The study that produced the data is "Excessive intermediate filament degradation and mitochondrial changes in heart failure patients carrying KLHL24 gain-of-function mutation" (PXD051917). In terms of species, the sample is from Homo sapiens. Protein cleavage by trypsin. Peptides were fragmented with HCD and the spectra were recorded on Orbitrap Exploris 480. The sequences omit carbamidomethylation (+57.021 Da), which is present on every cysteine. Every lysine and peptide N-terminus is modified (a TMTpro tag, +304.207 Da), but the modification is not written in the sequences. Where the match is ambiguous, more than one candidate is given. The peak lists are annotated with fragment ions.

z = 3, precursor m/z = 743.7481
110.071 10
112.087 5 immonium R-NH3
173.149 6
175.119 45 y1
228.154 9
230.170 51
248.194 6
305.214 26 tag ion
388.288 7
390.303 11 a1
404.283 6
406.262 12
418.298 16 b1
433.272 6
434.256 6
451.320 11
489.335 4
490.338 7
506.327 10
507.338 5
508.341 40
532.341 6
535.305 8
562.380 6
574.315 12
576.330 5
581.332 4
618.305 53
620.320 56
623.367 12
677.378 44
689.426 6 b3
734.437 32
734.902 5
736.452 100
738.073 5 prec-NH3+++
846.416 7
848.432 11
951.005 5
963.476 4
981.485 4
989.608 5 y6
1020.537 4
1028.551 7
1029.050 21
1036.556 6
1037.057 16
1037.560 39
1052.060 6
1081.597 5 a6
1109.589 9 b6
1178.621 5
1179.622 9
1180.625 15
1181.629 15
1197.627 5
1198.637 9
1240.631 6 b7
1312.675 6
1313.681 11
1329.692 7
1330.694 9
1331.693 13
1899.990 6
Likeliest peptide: IRDQYEMPGKLDR (probable, 90%)
Modifications: only the fixed ones
Molecular formula: C85[13C]14H163N23[15N]4O28S
Precursor mass error: -0.4 ppm
Backbone bonds with an ion: 5 of 12
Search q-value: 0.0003
From protein: Titin (TTN, Q8WZ42)
Residues: 32933-32945
Precursor neutral mass: 2228.222 Da